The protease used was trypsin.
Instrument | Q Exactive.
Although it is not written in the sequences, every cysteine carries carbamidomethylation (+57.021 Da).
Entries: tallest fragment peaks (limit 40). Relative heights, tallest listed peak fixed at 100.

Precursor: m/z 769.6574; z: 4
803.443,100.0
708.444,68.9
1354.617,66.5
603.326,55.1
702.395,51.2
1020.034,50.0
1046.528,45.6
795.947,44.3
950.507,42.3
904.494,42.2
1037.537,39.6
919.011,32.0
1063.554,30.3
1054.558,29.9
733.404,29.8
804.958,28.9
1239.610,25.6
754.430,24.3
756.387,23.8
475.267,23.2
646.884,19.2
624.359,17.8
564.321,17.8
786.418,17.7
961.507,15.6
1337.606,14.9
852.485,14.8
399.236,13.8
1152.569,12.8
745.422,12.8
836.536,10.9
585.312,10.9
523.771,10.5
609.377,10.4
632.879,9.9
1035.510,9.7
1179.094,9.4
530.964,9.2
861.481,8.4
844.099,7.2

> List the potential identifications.
  RIEPLVKVDEISQTIDSDSFTVQNSVR, probability 99%

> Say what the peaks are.
475.267 (y4) | 603.326 (y5 +Q) | 702.395 (y6 +V) | 803.443 (y7 +T) | 950.507 (y8 +F) | 1037.537 (y9 +S) | 1152.569 (y10 +D) | 1239.610 (y11 +S) | 1354.617 (y12 +D) | 399.236 (b3 +RIE) | 609.377 (b5 +PL) | 708.444 (b6 +V) | 836.536 (b7 +K) | 646.884 (b11²⁺) | 754.430 (b13²⁺ +SQ) | 804.958 (b14²⁺ +T) | 861.481 (b15²⁺ +I) | 919.011 (b16²⁺ +D) | 1020.034 (b18²⁺ +SD) | 1063.554 (b19²⁺ +S) | 585.312 (y5-H2O) | 786.418 (y7-NH3) | 1337.606 (y12-NH3) | 745.422 (b13-H2O²⁺) | 795.947 (b14-H2O²⁺) | 852.485 (b15-H2O²⁺) | 1054.558 (b19-H2O²⁺) | 1179.094 (b21-NH3²⁺)